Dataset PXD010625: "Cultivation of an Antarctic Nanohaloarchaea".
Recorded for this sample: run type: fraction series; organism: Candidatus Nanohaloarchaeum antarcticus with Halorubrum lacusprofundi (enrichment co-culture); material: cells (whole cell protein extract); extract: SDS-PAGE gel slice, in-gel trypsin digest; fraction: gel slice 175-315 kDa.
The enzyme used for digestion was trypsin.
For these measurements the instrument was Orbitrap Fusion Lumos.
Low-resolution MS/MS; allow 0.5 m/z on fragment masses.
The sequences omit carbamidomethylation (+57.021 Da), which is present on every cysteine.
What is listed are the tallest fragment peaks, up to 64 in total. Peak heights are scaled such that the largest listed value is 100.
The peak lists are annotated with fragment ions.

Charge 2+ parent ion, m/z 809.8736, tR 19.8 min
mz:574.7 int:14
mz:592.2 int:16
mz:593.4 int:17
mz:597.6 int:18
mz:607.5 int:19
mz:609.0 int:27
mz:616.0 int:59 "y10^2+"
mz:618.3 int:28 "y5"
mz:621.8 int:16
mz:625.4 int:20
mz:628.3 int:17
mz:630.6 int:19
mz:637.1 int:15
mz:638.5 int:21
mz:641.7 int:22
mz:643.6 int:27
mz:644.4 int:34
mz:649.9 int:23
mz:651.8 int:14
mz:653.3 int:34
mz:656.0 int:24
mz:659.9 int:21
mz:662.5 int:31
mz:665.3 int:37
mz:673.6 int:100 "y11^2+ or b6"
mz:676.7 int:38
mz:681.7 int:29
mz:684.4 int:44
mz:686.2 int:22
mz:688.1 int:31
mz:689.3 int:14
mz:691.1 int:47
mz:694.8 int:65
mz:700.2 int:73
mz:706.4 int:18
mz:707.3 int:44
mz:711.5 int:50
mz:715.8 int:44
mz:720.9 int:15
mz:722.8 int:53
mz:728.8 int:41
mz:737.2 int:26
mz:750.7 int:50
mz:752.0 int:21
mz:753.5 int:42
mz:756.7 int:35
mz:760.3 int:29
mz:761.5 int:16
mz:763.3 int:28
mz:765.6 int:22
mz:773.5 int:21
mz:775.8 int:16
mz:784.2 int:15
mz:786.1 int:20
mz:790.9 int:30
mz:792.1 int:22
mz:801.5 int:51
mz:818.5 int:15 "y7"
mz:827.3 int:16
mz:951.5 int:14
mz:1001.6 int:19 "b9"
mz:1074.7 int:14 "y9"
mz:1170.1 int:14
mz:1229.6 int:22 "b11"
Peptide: SADDRQQAEVEQSR 95%
Calculated mass: 1617.7343 Da
Error: -1.0 ppm
Matched intensity: 14%
Backbone bonds with an ion: 5 of 13
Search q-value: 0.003
Residues the ladder does not order: S1-D4, A8-E9, V10-E11, Q12-R14